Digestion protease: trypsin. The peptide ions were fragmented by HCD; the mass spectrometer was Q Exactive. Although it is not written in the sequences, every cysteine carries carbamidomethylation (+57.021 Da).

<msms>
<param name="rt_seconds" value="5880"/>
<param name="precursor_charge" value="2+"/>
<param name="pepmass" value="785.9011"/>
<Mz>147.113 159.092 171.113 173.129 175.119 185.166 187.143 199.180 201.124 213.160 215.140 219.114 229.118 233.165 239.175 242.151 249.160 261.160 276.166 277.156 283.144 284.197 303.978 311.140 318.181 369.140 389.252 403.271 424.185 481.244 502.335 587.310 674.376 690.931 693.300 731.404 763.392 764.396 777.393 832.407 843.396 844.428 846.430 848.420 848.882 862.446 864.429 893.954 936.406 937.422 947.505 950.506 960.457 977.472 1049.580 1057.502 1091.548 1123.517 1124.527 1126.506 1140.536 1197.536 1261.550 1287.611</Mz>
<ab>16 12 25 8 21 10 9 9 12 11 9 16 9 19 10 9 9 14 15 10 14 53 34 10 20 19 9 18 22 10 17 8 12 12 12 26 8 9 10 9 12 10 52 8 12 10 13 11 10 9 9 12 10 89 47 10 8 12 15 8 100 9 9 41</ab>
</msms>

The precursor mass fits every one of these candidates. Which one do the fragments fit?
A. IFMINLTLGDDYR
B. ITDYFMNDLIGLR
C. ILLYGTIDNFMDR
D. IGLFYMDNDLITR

It's D: IGLFYMDNDLITR. The b and y ions that match come to 2 for A, 2 for B, 1 for C and 11 for D.

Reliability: 0.99
Matched peaks:
m/z 175.119: y1
m/z 276.166: y2
m/z 389.252: y3
m/z 502.335: y4
m/z 731.404: y6
m/z 846.430: y7
m/z 977.472: y8
m/z 1140.536: y9
m/z 1287.611: y10
m/z 171.113: b2
m/z 284.197: b3
m/z 1123.517: y9-17
m/z 777.393: prec-17^2
m/z 187.143: internal-IT-28
m/z 201.124: internal-DL-28
m/z 215.140: internal-IT
m/z 229.118: internal-DL
m/z 233.165: internal-LF-28
m/z 261.160: internal-LF
m/z 283.144: internal-FY-28
m/z 311.140: internal-FY
m/z 318.181: internal-GLF
m/z 481.244: internal-GLFY
m/z 1124.527: y9-17+i